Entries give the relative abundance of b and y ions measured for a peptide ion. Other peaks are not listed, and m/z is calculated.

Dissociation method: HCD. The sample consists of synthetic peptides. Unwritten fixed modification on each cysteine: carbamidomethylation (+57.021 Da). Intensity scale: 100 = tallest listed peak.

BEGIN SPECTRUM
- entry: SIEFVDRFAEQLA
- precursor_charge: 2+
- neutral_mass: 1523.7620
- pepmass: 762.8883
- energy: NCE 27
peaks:
mz=1324.653 | int=26 | id=y(11)+
mz=1322.638 | int=100 | id=b(11)+
mz=1195.611 | int=60 | id=y(10)+
mz=1194.579 | int=81 | id=b(10)+
mz=1065.536 | int=61 | id=b(9)+
mz=1048.542 | int=26 | id=y(9)+
mz=994.499 | int=36 | id=b(8)+
mz=949.474 | int=31 | id=y(8)+
mz=847.431 | int=28 | id=b(7)+
mz=834.447 | int=7 | id=y(7)+
mz=718.364 | int=29 | id=b(12)++
mz=691.330 | int=2 | id=b(6)+
mz=678.346 | int=2 | id=y(6)+
mz=661.822 | int=51 | id=b(11)++
mz=597.793 | int=43 | id=b(10)++
mz=576.303 | int=10 | id=b(5)+
mz=533.272 | int=9 | id=b(9)++
mz=531.277 | int=4 | id=y(5)+
mz=524.775 | int=2 | id=y(9)++
mz=477.234 | int=28 | id=b(4)+
mz=460.240 | int=7 | id=y(4)+
mz=331.198 | int=15 | id=y(3)+
mz=330.166 | int=67 | id=b(3)+
mz=203.139 | int=67 | id=y(2)+
mz=201.123 | int=87 | id=b(2)+
END SPECTRUM

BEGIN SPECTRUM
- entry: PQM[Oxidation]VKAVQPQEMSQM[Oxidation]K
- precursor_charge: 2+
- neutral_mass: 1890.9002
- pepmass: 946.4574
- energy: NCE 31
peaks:
mz=1519.761 | int=19 | id=y(13)+
mz=1420.692 | int=15 | id=y(12)+
mz=1292.597 | int=24 | id=y(11)+
mz=994.433 | int=100 | id=y(8)+
mz=898.482 | int=84 | id=b(8)+
mz=799.887 | int=15 | id=b(14)++
mz=770.423 | int=76 | id=b(7)+
mz=671.354 | int=22 | id=b(6)+
mz=600.317 | int=24 | id=b(5)+
mz=472.222 | int=86 | id=b(4)+
mz=373.154 | int=90 | id=b(3)+
mz=226.119 | int=96 | id=b(2)+
END SPECTRUM

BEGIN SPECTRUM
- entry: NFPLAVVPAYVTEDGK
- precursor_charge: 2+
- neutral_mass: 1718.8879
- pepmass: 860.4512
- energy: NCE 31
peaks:
mz=1458.784 | int=12 | id=y(14)+
mz=1361.731 | int=3 | id=y(13)+
mz=1248.647 | int=22 | id=y(12)+
mz=1177.610 | int=21 | id=y(11)+
mz=1078.542 | int=36 | id=y(10)+
mz=979.473 | int=100 | id=y(9)+
mz=811.383 | int=7 | id=y(7)+
mz=803.430 | int=2 | id=y(15)++
mz=741.429 | int=3 | id=b(7)+
mz=729.896 | int=6 | id=y(14)++
mz=648.320 | int=7 | id=y(6)+
mz=642.361 | int=8 | id=b(6)+
mz=549.251 | int=16 | id=y(5)+
mz=543.293 | int=6 | id=b(5)+
mz=472.255 | int=6 | id=b(4)+
mz=448.204 | int=2 | id=y(4)+
mz=359.171 | int=12 | id=b(3)+
mz=319.161 | int=2 | id=y(3)+
mz=262.119 | int=8 | id=b(2)+
mz=204.134 | int=2 | id=y(2)+
mz=147.113 | int=6 | id=y(1)+
END SPECTRUM

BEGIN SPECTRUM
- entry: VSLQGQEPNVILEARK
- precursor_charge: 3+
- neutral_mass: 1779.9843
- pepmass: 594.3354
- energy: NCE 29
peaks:
mz=1353.749 | int=2 | id=y(12)+
mz=1296.727 | int=1 | id=y(11)+
mz=1168.668 | int=5 | id=y(10)+
mz=1052.537 | int=3 | id=b(10)+
mz=1039.626 | int=24 | id=y(9)+
mz=953.469 | int=4 | id=b(9)+
mz=942.573 | int=2 | id=y(8)+
mz=841.465 | int=22 | id=y(15)++
mz=839.426 | int=1 | id=b(8)+
mz=828.530 | int=4 | id=y(7)+
mz=797.949 | int=18 | id=y(14)++
mz=742.373 | int=4 | id=b(7)+
mz=741.407 | int=40 | id=y(13)++
mz=729.462 | int=22 | id=y(6)+
mz=677.378 | int=100 | id=y(12)++
mz=648.867 | int=6 | id=y(11)++
mz=616.378 | int=29 | id=y(5)+
mz=613.330 | int=2 | id=b(6)+
mz=584.838 | int=12 | id=y(10)++
mz=520.317 | int=39 | id=y(9)++
mz=503.294 | int=12 | id=y(4)+
mz=485.272 | int=1 | id=b(5)+
mz=471.790 | int=1 | id=y(8)++
mz=428.250 | int=5 | id=b(4)+
mz=414.769 | int=1 | id=y(7)++
mz=374.251 | int=7 | id=y(3)+
mz=365.235 | int=5 | id=y(6)++
mz=308.692 | int=2 | id=y(5)++
mz=303.214 | int=2 | id=y(2)+
mz=300.192 | int=2 | id=b(3)+
mz=187.108 | int=15 | id=b(2)+
mz=147.113 | int=2 | id=y(1)+
END SPECTRUM

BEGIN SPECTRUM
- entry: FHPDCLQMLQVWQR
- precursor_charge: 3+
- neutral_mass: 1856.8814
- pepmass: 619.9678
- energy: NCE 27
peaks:
mz=1270.571 | int=6 | id=b(10)+
mz=1142.512 | int=8 | id=b(9)+
mz=1088.567 | int=11 | id=y(8)+
mz=1029.428 | int=52 | id=b(8)+
mz=960.508 | int=42 | id=y(7)+
mz=898.388 | int=51 | id=b(7)+
mz=829.468 | int=45 | id=y(6)+
mz=787.384 | int=10 | id=y(12)++
mz=778.363 | int=2 | id=b(12)++
mz=770.329 | int=22 | id=b(6)+
mz=716.384 | int=100 | id=y(5)+
mz=685.323 | int=2 | id=b(11)++
mz=657.245 | int=22 | id=b(5)+
mz=635.789 | int=7 | id=b(10)++
mz=588.325 | int=66 | id=y(4)+
mz=571.760 | int=15 | id=b(9)++
mz=515.218 | int=28 | id=b(8)++
mz=489.257 | int=61 | id=y(3)+
mz=449.697 | int=36 | id=b(7)++
mz=415.238 | int=3 | id=y(6)++
mz=385.668 | int=12 | id=b(6)++
mz=358.696 | int=2 | id=y(5)++
mz=329.126 | int=2 | id=b(5)++
mz=303.178 | int=14 | id=y(2)+
mz=294.666 | int=2 | id=y(4)++
mz=285.135 | int=15 | id=b(2)+
mz=245.132 | int=8 | id=y(3)++
mz=175.119 | int=13 | id=y(1)+
END SPECTRUM

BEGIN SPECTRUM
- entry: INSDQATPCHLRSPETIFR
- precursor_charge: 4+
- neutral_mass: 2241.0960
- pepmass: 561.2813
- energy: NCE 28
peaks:
mz=1007.992 | int=1 | id=y(17)++
mz=964.476 | int=9 | id=y(16)++
mz=906.962 | int=15 | id=y(15)++
mz=849.446 | int=2 | id=y(7)+
mz=842.933 | int=42 | id=y(14)++
mz=807.414 | int=40 | id=y(13)++
mz=762.414 | int=3 | id=y(6)+
mz=756.891 | int=100 | id=y(12)++
mz=710.345 | int=33 | id=y(18)+++
mz=708.364 | int=9 | id=y(11)++
mz=690.002 | int=1 | id=b(18)+++
mz=672.330 | int=52 | id=y(17)+++
mz=643.320 | int=14 | id=y(16)+++
mz=629.289 | int=2 | id=b(6)+
mz=628.349 | int=9 | id=y(10)++
mz=604.977 | int=8 | id=y(15)+++
mz=562.291 | int=4 | id=y(14)+++
mz=559.819 | int=6 | id=y(9)++
mz=558.252 | int=3 | id=b(5)+
mz=538.612 | int=11 | id=y(13)+++
mz=536.319 | int=2 | id=y(4)+
mz=504.930 | int=25 | id=y(12)+++
mz=503.277 | int=3 | id=y(8)++
mz=472.579 | int=1 | id=y(11)+++
mz=430.193 | int=1 | id=b(4)+
mz=419.235 | int=2 | id=y(10)+++
mz=315.166 | int=3 | id=b(3)+
mz=228.134 | int=20 | id=b(2)+
mz=175.119 | int=3 | id=y(1)+
END SPECTRUM

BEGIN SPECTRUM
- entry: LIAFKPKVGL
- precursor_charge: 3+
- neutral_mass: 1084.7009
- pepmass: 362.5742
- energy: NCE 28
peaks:
mz=859.540 | int=5 | id=y(8)+
mz=788.503 | int=8 | id=y(7)+
mz=641.434 | int=25 | id=y(6)+
mz=573.376 | int=1 | id=b(5)+
mz=513.340 | int=100 | id=y(5)+
mz=486.816 | int=10 | id=y(9)++
mz=477.810 | int=1 | id=b(9)++
mz=430.274 | int=29 | id=y(8)++
mz=416.287 | int=10 | id=y(4)+
mz=394.755 | int=9 | id=y(7)++
mz=321.221 | int=12 | id=y(6)++
mz=298.213 | int=4 | id=b(3)+
mz=288.192 | int=4 | id=y(3)+
mz=257.173 | int=6 | id=y(5)++
mz=227.175 | int=12 | id=b(2)+
mz=189.123 | int=11 | id=y(2)+
mz=132.102 | int=7 | id=y(1)+
END SPECTRUM

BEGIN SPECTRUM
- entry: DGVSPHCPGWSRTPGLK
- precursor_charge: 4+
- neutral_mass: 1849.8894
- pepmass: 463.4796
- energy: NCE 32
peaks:
mz=1258.636 | int=2 | id=y(11)+
mz=1098.605 | int=17 | id=y(10)+
mz=1001.553 | int=4 | id=y(9)+
mz=944.531 | int=2 | id=y(8)+
mz=790.394 | int=3 | id=y(14)++
mz=758.452 | int=13 | id=y(7)+
mz=746.878 | int=11 | id=y(13)++
mz=698.351 | int=24 | id=y(12)++
mz=629.822 | int=55 | id=y(11)++
mz=579.295 | int=2 | id=y(16)+++
mz=560.288 | int=2 | id=y(15)+++
mz=549.806 | int=60 | id=y(10)++
mz=527.265 | int=24 | id=y(14)+++
mz=515.319 | int=2 | id=y(5)+
mz=501.280 | int=9 | id=y(9)++
mz=498.254 | int=54 | id=y(13)+++
mz=472.769 | int=6 | id=y(8)++
mz=465.903 | int=100 | id=y(12)+++
mz=420.217 | int=2 | id=y(11)+++
mz=414.271 | int=8 | id=y(4)+
mz=379.730 | int=6 | id=y(7)++
mz=366.873 | int=4 | id=y(10)+++
mz=317.218 | int=1 | id=y(3)+
mz=272.124 | int=5 | id=b(3)+
mz=260.197 | int=5 | id=y(2)+
mz=173.056 | int=14 | id=b(2)+
mz=159.113 | int=5 | id=y(3)++
mz=147.113 | int=34 | id=y(1)+
END SPECTRUM

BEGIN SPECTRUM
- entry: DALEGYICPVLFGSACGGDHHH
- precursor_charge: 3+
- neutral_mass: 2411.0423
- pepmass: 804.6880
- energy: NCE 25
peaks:
mz=1181.454 | int=8 | id=y(11)+
mz=1113.496 | int=7 | id=y(20)++
mz=1056.954 | int=43 | id=y(19)++
mz=1034.386 | int=8 | id=y(10)+
mz=992.433 | int=100 | id=y(18)++
mz=963.922 | int=17 | id=y(17)++
mz=882.391 | int=45 | id=y(16)++
mz=825.849 | int=76 | id=y(15)++
mz=762.367 | int=6 | id=b(7)+
mz=745.833 | int=39 | id=y(14)++
mz=649.283 | int=12 | id=b(6)+
mz=647.773 | int=5 | id=y(12)++
mz=591.231 | int=6 | id=y(11)++
mz=429.198 | int=17 | id=b(4)+
mz=330.136 | int=16 | id=y(6)++
mz=300.155 | int=39 | id=b(3)+
mz=187.071 | int=29 | id=b(2)+
mz=156.077 | int=37 | id=y(1)+
END SPECTRUM

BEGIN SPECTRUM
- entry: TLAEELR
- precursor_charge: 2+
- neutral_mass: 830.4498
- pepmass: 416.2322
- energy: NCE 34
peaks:
mz=730.409 | int=6 | id=y(6)+
mz=617.325 | int=100 | id=y(5)+
mz=546.288 | int=16 | id=y(4)+
mz=417.246 | int=11 | id=y(3)+
mz=288.203 | int=18 | id=y(2)+
mz=215.139 | int=21 | id=b(2)+
mz=175.119 | int=30 | id=y(1)+
END SPECTRUM

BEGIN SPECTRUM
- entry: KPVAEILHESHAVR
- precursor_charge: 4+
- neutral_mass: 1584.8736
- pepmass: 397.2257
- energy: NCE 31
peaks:
mz=1190.628 | int=1 | id=y(10)+
mz=1061.585 | int=3 | id=y(9)+
mz=948.501 | int=12 | id=y(8)+
mz=835.417 | int=30 | id=y(7)+
mz=751.471 | int=2 | id=b(7)+
mz=698.358 | int=50 | id=y(6)+
mz=680.870 | int=22 | id=y(12)++
mz=638.387 | int=14 | id=b(6)+
mz=631.336 | int=62 | id=y(11)++
mz=595.817 | int=14 | id=y(10)++
mz=569.315 | int=42 | id=y(5)+
mz=552.806 | int=1 | id=b(10)++
mz=531.296 | int=18 | id=y(9)++
mz=525.303 | int=21 | id=b(5)+
mz=509.290 | int=4 | id=b(9)++
mz=486.600 | int=21 | id=y(13)+++
mz=482.283 | int=13 | id=y(4)+
mz=474.754 | int=32 | id=y(8)++
mz=471.261 | int=1 | id=b(13)+++
mz=454.249 | int=2 | id=y(12)+++
mz=444.769 | int=1 | id=b(8)++
mz=421.226 | int=3 | id=y(11)+++
mz=418.212 | int=100 | id=y(7)++
mz=414.559 | int=1 | id=b(11)+++
mz=397.547 | int=1 | id=y(10)+++
mz=396.261 | int=7 | id=b(4)+
mz=354.533 | int=2 | id=y(9)+++
mz=349.683 | int=4 | id=y(6)++
mz=345.224 | int=27 | id=y(3)+
mz=325.223 | int=4 | id=b(3)+
mz=316.839 | int=5 | id=y(8)+++
mz=285.161 | int=5 | id=y(5)++
mz=279.144 | int=12 | id=y(7)+++
mz=274.187 | int=12 | id=y(2)+
mz=241.645 | int=6 | id=y(4)++
mz=226.155 | int=3 | id=b(2)+
mz=175.119 | int=19 | id=y(1)+
mz=173.116 | int=1 | id=y(3)++
END SPECTRUM

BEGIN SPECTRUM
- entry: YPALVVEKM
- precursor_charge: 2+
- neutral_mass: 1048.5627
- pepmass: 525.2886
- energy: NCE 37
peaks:
mz=886.507 | int=18 | id=y(8)+
mz=789.454 | int=54 | id=y(7)+
mz=772.424 | int=5 | id=b(7)+
mz=718.417 | int=47 | id=y(6)+
mz=643.381 | int=6 | id=b(6)+
mz=605.333 | int=44 | id=y(5)+
mz=544.313 | int=22 | id=b(5)+
mz=506.264 | int=53 | id=y(4)+
mz=445.245 | int=23 | id=b(4)+
mz=443.757 | int=45 | id=y(8)++
mz=407.196 | int=46 | id=y(3)+
mz=332.160 | int=41 | id=b(3)+
mz=278.153 | int=100 | id=y(2)+
mz=261.123 | int=71 | id=b(2)+
mz=150.058 | int=36 | id=y(1)+
END SPECTRUM

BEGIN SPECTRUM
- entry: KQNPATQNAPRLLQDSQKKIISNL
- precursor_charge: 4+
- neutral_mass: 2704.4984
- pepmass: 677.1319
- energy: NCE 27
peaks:
mz=1168.158 | int=14 | id=y(21)++
mz=1084.113 | int=12 | id=y(19)++
mz=1033.589 | int=6 | id=y(18)++
mz=1010.040 | int=7 | id=b(18)++
mz=969.560 | int=13 | id=y(17)++
mz=945.993 | int=19 | id=b(17)++
mz=882.443 | int=17 | id=b(8)+
mz=881.963 | int=13 | id=b(16)++
mz=877.020 | int=10 | id=y(15)++
mz=859.808 | int=74 | id=y(23)+++
mz=858.809 | int=45 | id=b(23)+++
mz=838.447 | int=87 | id=b(15)++
mz=820.794 | int=52 | id=b(22)+++
mz=817.122 | int=86 | id=y(22)+++
mz=791.784 | int=74 | id=b(21)+++
mz=780.934 | int=16 | id=b(14)++
mz=779.108 | int=100 | id=y(21)+++
mz=768.400 | int=14 | id=b(7)+
mz=754.089 | int=47 | id=b(20)+++
mz=746.757 | int=11 | id=y(20)+++
mz=723.078 | int=11 | id=y(19)+++
mz=716.905 | int=33 | id=b(13)++
mz=716.394 | int=26 | id=b(19)+++
mz=689.395 | int=6 | id=y(18)+++
mz=687.440 | int=17 | id=y(6)+
mz=640.341 | int=64 | id=b(6)+
mz=637.359 | int=14 | id=y(11)++
mz=603.821 | int=4 | id=b(11)++
mz=588.311 | int=4 | id=b(16)+++
mz=573.330 | int=8 | id=y(10)++
mz=539.294 | int=14 | id=b(5)+
mz=515.816 | int=81 | id=y(9)++
mz=477.244 | int=22 | id=b(9)++
mz=472.300 | int=3 | id=y(8)++
mz=446.261 | int=4 | id=y(4)+
mz=441.725 | int=12 | id=b(8)++
mz=371.204 | int=56 | id=b(3)+
mz=333.177 | int=30 | id=y(3)+
mz=320.674 | int=6 | id=b(6)++
mz=270.150 | int=20 | id=b(5)++
mz=257.161 | int=29 | id=b(2)+
mz=246.145 | int=41 | id=y(2)+
mz=234.632 | int=6 | id=b(4)++
mz=132.102 | int=52 | id=y(1)+
END SPECTRUM

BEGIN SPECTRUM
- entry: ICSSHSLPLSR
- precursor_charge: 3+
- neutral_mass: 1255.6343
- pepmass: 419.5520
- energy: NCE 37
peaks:
mz=983.527 | int=2 | id=y(9)+
mz=896.495 | int=8 | id=y(8)+
mz=809.463 | int=12 | id=y(7)+
mz=672.404 | int=76 | id=y(6)+
mz=672.277 | int=6 | id=b(6)+
mz=585.372 | int=29 | id=y(5)+
mz=585.245 | int=2 | id=b(5)+
mz=572.282 | int=4 | id=y(10)++
mz=492.267 | int=2 | id=y(9)++
mz=472.288 | int=100 | id=y(4)+
mz=448.751 | int=2 | id=y(8)++
mz=405.235 | int=11 | id=y(7)++
mz=375.235 | int=14 | id=y(3)+
mz=336.642 | int=2 | id=b(6)++
mz=293.126 | int=7 | id=b(5)++
mz=274.122 | int=5 | id=b(2)+
mz=262.151 | int=14 | id=y(2)+
mz=236.648 | int=6 | id=y(4)++
mz=175.119 | int=35 | id=y(1)+
END SPECTRUM